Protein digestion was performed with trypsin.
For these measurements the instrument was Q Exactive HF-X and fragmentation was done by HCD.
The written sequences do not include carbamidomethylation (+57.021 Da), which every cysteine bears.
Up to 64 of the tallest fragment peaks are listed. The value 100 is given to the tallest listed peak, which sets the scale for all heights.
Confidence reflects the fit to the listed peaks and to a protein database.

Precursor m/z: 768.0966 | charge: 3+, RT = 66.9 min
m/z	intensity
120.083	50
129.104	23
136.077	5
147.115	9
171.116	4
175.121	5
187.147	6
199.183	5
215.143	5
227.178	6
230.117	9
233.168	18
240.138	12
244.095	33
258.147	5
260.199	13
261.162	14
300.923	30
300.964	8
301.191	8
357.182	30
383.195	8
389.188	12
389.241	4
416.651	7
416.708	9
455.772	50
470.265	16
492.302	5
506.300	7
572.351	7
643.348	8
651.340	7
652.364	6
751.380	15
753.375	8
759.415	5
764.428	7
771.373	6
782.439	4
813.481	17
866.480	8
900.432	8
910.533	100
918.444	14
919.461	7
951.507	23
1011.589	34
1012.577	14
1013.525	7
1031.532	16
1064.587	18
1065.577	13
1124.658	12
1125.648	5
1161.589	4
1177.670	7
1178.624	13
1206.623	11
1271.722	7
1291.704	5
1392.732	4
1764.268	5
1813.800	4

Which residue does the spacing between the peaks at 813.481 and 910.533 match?
The residue matching the gap of 97.052 is proline (P), residue mass 97.053.

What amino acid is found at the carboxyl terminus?
The residue is lysine (K).

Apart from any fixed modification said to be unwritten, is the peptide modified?
No modifications to list.

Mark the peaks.
147.115 y1 +K
260.199 y2 +L
389.241 y3 +E
813.481 y7
910.533 y8 +P
455.772 y8^2
1011.589 y9 +T
506.300 y9^2
1124.658 y10 +L
1271.722 y11 +F
258.147 b2 +EK
389.188 b3 +M
771.373 b7
918.444 b8 +F
1031.532 b9 +I
1178.624 b10 +F
1291.704 b11 +L
1392.732 b12 +T
129.104 y1-18
240.138 b2-18
753.375 b7-18
900.432 b8-18
1013.525 b9-18
1161.589 b10-17
187.147 LT-28 internal
215.143 LT internal
233.168 FI-28 internal
261.162 FI internal
383.195 PEGV internal
643.348 PEGVFI internal
651.340 PPDLVE internal
120.083 immonium F

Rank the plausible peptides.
{"EKMPEGVFIFLTPPDLVELK": "99%"}

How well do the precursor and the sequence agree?
Calc. m/z 768.0850, error +15.2 ppm.

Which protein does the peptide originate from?
Guanylate kinase (gmk, A0A2R8A0N4, Carnobacterium divergens), residues 113 to 132 (other genes whose proteins hold it: 1).

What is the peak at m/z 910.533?
m/z 910.533, ion y8, the last 8 residues (PPDLVELK), charge 1+.